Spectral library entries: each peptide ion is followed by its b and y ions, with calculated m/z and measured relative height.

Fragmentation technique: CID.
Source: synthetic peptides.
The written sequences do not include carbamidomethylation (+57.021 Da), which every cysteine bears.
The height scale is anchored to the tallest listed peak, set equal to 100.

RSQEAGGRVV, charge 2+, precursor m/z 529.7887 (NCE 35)
217.155(2) [y2];
343.664(4) [b7++];
372.199(7) [b3];
408.222(4) [y8++];
421.715(100) [b8++];
430.277(9) [y4];
451.738(38) [y9++];
471.249(80) [b9++];
487.299(15) [y5];
501.242(47) [b4];
558.336(31) [y6];
572.279(9) [b5];
629.300(9) [b6];
686.322(20) [b7];
687.378(16) [y7];
815.437(7) [y8];
902.469(18) [y9];
941.491(2) [b9]

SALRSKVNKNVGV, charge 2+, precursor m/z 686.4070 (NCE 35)
388.219(2) [y4];
428.262(6) [b4];
429.264(2) [y8++];
492.801(19) [b9++];
515.294(2) [b5];
516.314(5) [y5];
549.823(12) [b10++];
599.357(100) [b11++];
607.372(2) [y11++];
627.867(32) [b12++];
630.357(8) [y6];
643.389(10) [b6];
729.425(3) [y7];
742.457(11) [b7];
856.500(10) [b8];
857.520(3) [y8];
944.552(4) [y9];
984.595(19) [b9];
1098.638(1) [b10]

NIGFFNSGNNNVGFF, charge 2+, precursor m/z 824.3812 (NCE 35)
285.156(7) [b3];
313.155(16) [y2];
370.176(35) [y3];
432.224(16) [b4];
469.245(26) [y4];
579.293(21) [b5];
583.287(12) [y5];
693.336(37) [b6];
697.330(14) [y6];
780.367(19) [b7];
811.373(5) [y7];
868.395(16) [y8];
951.432(9) [b9];
955.427(33) [y9];
1065.475(16) [b10];
1069.470(28) [y10];
1179.518(33) [b11];
1216.538(21) [y11];
1278.586(100) [b12];
1335.608(65) [b13];
1363.607(2) [y12];
1482.676(5) [b14]

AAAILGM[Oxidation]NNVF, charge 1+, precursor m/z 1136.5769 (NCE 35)
644.344(4) [b7];
697.297(12) [y6];
758.387(6) [b8];
810.381(20) [y7];
872.429(12) [b9];
923.466(9) [y8];
971.498(100) [b10];
994.503(7) [y9]

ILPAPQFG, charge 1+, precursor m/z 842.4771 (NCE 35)
448.219(44) [y4];
519.256(1) [y5];
616.309(100) [y6];
620.377(2) [b6];
729.393(1) [y7];
767.445(10) [b7]

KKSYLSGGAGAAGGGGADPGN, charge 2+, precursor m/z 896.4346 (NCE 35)
287.135(15) [y3];
402.162(2) [y4];
620.377(5) [b5];
644.263(2) [y8];
695.857(2) [b17++];
701.285(4) [y9];
707.409(4) [b6];
753.371(100) [b18++];
764.430(4) [b7];
772.322(3) [y10];
801.897(3) [b19++];
821.452(5) [b8];
830.408(11) [b20++];
832.387(3) [y20++];
843.359(2) [y11];
949.510(2) [b10];
1020.547(7) [b11];
1085.461(3) [y15];
1091.584(9) [b12];
1148.606(3) [b13];
1172.493(3) [y16];
1205.627(3) [b14];
1262.649(2) [b15];
1319.670(1) [b16];
1390.707(5) [b17];
1505.734(64) [b18]